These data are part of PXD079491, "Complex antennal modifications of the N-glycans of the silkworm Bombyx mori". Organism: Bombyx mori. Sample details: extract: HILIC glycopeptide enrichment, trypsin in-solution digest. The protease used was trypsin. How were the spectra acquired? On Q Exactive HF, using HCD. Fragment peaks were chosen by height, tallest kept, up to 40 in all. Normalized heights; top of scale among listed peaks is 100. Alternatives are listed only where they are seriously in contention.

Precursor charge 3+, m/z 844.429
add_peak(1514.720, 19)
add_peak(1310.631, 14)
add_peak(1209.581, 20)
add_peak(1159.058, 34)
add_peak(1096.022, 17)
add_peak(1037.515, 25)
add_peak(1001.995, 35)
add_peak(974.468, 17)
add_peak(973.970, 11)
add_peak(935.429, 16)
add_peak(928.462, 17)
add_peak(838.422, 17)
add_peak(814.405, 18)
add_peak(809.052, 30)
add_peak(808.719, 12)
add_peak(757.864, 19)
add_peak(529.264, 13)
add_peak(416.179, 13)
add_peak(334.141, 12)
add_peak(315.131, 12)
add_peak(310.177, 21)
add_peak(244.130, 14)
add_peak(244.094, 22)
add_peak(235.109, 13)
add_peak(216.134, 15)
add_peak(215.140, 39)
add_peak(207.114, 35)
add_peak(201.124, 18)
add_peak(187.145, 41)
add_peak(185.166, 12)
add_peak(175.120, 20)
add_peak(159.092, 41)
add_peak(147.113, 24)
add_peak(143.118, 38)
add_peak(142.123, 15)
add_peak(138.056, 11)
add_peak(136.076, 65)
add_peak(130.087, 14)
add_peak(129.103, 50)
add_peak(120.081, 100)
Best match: ITDQAFDILGFTQEEKD(+57.02)NVYK
P(correct): 0.15
Not ruled out: ITDQAFDILGFTQEEK(+57.02)DNVYK (confidence 0.15); LTDQAFDILGFTQEEK(+57.02)DNVYK (confidence 0.15); ITDQAFDILGFTQEE(+57.02)KDNVYK (confidence 0.15); something unlisted (confidence 0.40)
What each peak is (first sequence):
mz,ion
147.113,y1 +K
310.177,y2 +Y
1209.581,y9
1310.631,y10 +T
1514.720,y12 +GF
757.864,y12 2+
814.405,y13 2+ +L
928.462,y15 2+ +DI
1001.995,y16 2+ +F
1037.515,y17 2+ +A
1159.058,y19 2+ +DQ
215.140,b2 +IT
529.264,b5 +DQA
129.103,y1-H2O
130.087,y1-NH3
187.145,a2
838.422,parent-H2O 3+
244.094,int DQ
315.131,int DQA
334.141,int AFD
416.179,int TDQA
120.081,Imm-F
136.076,Imm-Y